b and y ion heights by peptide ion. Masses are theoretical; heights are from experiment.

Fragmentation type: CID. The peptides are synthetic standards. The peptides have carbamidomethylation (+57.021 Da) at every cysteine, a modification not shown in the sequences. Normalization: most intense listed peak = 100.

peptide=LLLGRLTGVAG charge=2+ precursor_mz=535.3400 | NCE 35
{227.175, 23} b2
{246.145, 1} y3
{303.166, 10} y4
{340.259, 6} b3
{384.261, 5} b7^2+
{397.281, 2} b4
{404.214, 7} y5
{412.771, 2} b8^2+
{422.256, 37} y9^2+
{462.305, 65} b9^2+
{478.798, 4} y10^2+
{497.824, 100} b10^2+
{517.298, 5} y6
{553.382, 4} b5
{666.466, 11} b6
{673.399, 2} y7
{730.421, 26} y8
{767.514, 34} b7
{824.535, 8} b8
{843.505, 65} y9
{923.604, 62} b9
{956.589, 1} y10

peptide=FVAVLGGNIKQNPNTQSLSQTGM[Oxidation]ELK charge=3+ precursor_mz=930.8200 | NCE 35
{318.181, 7} b3
{389.239, 6} y3
{411.705, 1} y7^2+
{417.250, 7} b4
{455.221, 3} y8^2+
{500.303, 3} b10^2+
{511.763, 3} y9^2+
{530.334, 13} b5
{536.275, 3} y4
{555.279, 2} y10^2+
{564.332, 3} b11^2+
{587.355, 7} b6
{593.296, 14} y5
{619.308, 2} y11^2+
{621.354, 2} b12^2+
{644.377, 7} b7
{669.880, 5} b13^2+
{694.344, 20} y6
{726.854, 5} y13^2+
{758.420, 11} b8
{775.380, 30} y14^2+
{777.425, 11} b15^2+
{822.403, 25} y7
{832.401, 11} y15^2+
{841.455, 16} b16^2+
{871.504, 19} b9
{884.971, 21} b17^2+
{896.431, 12} y16^2+
{909.435, 100} y8
{941.513, 4} b18^2+
{960.478, 18} y17^2+
{985.029, 6} b19^2+
{999.599, 7} b10
{1017.020, 7} y18^2+
{1022.519, 15} y9
{1049.058, 14} b20^2+
{1074.042, 6} y19^2+
{1099.582, 18} b21^2+
{1102.552, 28} y20^2+
{1109.551, 26} y10
{1127.657, 11} b11
{1131.063, 94} y21^2+
{1187.605, 55} y22^2+
{1201.610, 8} b23^2+
{1237.609, 16} y11
{1241.700, 24} b12
{1266.132, 12} b24^2+
{1272.658, 25} y24^2+
{1322.674, 35} b25^2+
{1338.753, 3} b13
{1452.700, 3} y13
{1549.753, 3} y14
{1553.844, 2} b15
{1663.796, 1} y15
{1681.902, 2} b16

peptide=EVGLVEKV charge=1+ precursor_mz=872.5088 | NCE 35
{246.181, 5} y2
{286.140, 8} b3
{375.224, 49} y3
{399.224, 63} b4
{474.292, 48} y4
{498.292, 60} b5
{587.376, 12} y5
{627.335, 79} b6
{644.398, 81} y6
{743.466, 52} y7
{755.430, 100} b7

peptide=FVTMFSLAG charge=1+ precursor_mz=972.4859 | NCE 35
{479.232, 1} b4
{494.261, 2} y5
{625.301, 3} y6
{626.301, 8} b5
{713.333, 6} b6
{726.349, 5} y7
{825.417, 5} y8
{826.417, 46} b7
{897.454, 100} b8

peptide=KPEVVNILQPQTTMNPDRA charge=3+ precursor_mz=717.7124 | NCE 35
{226.155, 1} b2
{246.156, 2} y2
{355.198, 1} b3
{390.734, 3} b7^2+
{447.276, 6} b8^2+
{454.266, 2} b4
{458.236, 14} y4
{511.306, 11} b9^2+
{517.240, 2} y9^2+
{553.334, 2} b5
{559.832, 2} b10^2+
{565.767, 100} y10^2+
{572.279, 15} y5
{623.861, 7} b11^2+
{629.796, 11} y11^2+
{667.377, 5} b6
{674.385, 11} b12^2+
{686.338, 8} y12^2+
{703.319, 10} y6
{724.909, 2} b13^2+
{780.461, 14} b7
{790.429, 10} b14^2+
{804.367, 7} y7
{847.451, 18} b15^2+
{849.436, 2} y15^2+
{893.545, 13} b8
{895.977, 2} b16^2+
{898.970, 2} y16^2+
{905.415, 8} y8
{953.491, 2} b17^2+
{963.491, 1} y17^2+
{1012.018, 3} y18^2+
{1021.604, 48} b9
{1031.541, 1} b18^2+
{1033.473, 3} y9
{1118.657, 1} b10
{1130.526, 30} y10
{1258.584, 3} y11

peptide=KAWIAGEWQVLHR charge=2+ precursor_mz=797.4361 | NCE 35
{312.178, 13} y2
{386.219, 6} b3
{425.262, 16} y3
{471.745, 6} b8^2+
{484.259, 2} y7^2+
{499.303, 19} b4
{512.770, 5} y8^2+
{524.330, 15} y4
{535.775, 1} b9^2+
{548.288, 10} y9^2+
{570.340, 26} b5
{604.830, 2} y10^2+
{627.361, 6} b6
{652.389, 21} y5
{697.870, 43} y11^2+
{710.380, 4} b12^2+
{733.389, 43} y12^2+
{756.404, 22} b7
{838.468, 42} y6
{942.483, 9} b8
{967.511, 13} y7
{1024.532, 99} y8
{1070.542, 8} b9
{1095.569, 100} y9
{1169.610, 16} b10
{1208.653, 33} y10
{1282.694, 14} b11
{1394.733, 7} y11
{1419.753, 17} b12
{1465.770, 3} y12

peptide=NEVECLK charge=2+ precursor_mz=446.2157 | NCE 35
{147.113, 2} y1
{244.093, 39} b2
{343.161, 20} b3
{389.194, 2} y6^2+
{420.228, 6} y3
{472.204, 2} b4
{549.270, 38} y4
{648.339, 100} y5
{745.319, 2} b6
{777.381, 1} y6

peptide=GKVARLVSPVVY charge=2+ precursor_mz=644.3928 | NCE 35
{281.150, 3} y2
{454.787, 3} b9^2+
{477.271, 8} y4
{504.322, 29} b10^2+
{512.330, 5} b5
{553.856, 100} b11^2+
{564.303, 10} y5
{615.882, 2} y11^2+
{625.414, 2} b6
{724.483, 18} b7
{811.515, 9} b8
{1003.594, 2} y9
{1007.636, 9} b10
{1102.662, 3} y10

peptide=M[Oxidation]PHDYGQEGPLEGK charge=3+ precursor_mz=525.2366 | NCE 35
{204.134, 13} y2
{245.095, 2} b2
{272.160, 11} y5^2+
{300.671, 9} y6^2+
{330.626, 2} b5^2+
{333.177, 11} y3
{359.137, 4} b6^2+
{365.193, 8} y7^2+
{382.154, 2} b3
{423.166, 74} b7^2+
{429.222, 5} y8^2+
{446.261, 4} y4
{457.733, 4} y9^2+
{487.687, 100} b8^2+
{497.181, 4} b4
{516.198, 61} b9^2+
{539.264, 1} y10^2+
{543.314, 47} y5
{564.724, 3} b10^2+
{600.335, 91} y6
{621.266, 9} b11^2+
{660.245, 9} b5
{665.307, 9} y12^2+
{685.788, 37} b12^2+
{713.833, 5} y13^2+
{717.266, 10} b6
{729.378, 55} y7
{845.325, 16} b7
{857.436, 1} y8
{974.367, 4} b8
{1031.389, 4} b9

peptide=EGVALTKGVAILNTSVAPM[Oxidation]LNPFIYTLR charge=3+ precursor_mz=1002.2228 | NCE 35
{357.177, 1} b4
{389.251, 5} y3
{455.263, 2} y7^2+
{470.261, 3} b5
{520.311, 1} b11^2+
{552.314, 25} y4
{568.827, 2} y9^2+
{571.309, 3} b6
{633.874, 3} b13^2+
{665.398, 6} y5
{684.398, 11} b14^2+
{690.871, 100} y11^2+
{699.404, 4} b7
{726.389, 40} y12^2+
{727.914, 19} b15^2+
{756.425, 10} b8
{775.924, 2} y13^2+
{777.448, 2} b16^2+
{812.466, 12} y6
{819.440, 4} y14^2+
{855.493, 11} b9
{861.493, 1} b18^2+
{869.963, 2} y15^2+
{909.519, 48} y7
{926.531, 15} b10
{935.011, 1} b19^2+
{983.527, 17} y17^2+
{991.553, 5} b20^2+
{1023.562, 28} y8
{1039.615, 20} b11
{1048.575, 14} b21^2+
{1075.588, 1} y19^2+
{1125.122, 1} y20^2+
{1136.646, 9} y9
{1152.699, 9} b12
{1153.632, 8} y21^2+
{1170.635, 5} b23^2+
{1227.177, 7} b24^2+
{1266.742, 4} b13
{1268.204, 4} y23^2+
{1283.682, 3} y10
{1308.709, 7} b25^2+
{1324.746, 2} y24^2+
{1360.264, 3} y25^2+
{1367.789, 3} b14
{1380.734, 84} y11
{1438.309, 1} y27^2+
{1451.771, 30} y12
{1454.821, 10} b15
{1550.840, 3} y13
{1553.890, 13} b16
{1624.927, 23} b17
{1637.872, 2} y14

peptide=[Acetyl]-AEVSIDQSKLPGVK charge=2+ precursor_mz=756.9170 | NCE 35
{243.098, 14} b2
{246.181, 2} y2
{303.203, 6} y3
{342.166, 20} b3
{400.255, 100} y4
{429.198, 15} b4
{486.280, 5} y9^2+
{513.340, 32} y5
{542.282, 5} b5
{542.822, 10} y10^2+
{586.338, 32} y11^2+
{634.330, 1} b12^2+
{635.872, 42} y12^2+
{641.434, 12} y6
{657.309, 3} b6
{700.393, 12} y13^2+
{728.466, 26} y7
{785.368, 1} b7
{856.525, 32} y8
{872.400, 23} b8
{971.552, 76} y9
{1000.495, 5} b9
{1084.636, 27} y10
{1113.579, 67} b10
{1171.668, 51} y11
{1210.631, 2} b11
{1267.653, 5} b12
{1270.737, 5} y12
{1366.721, 7} b13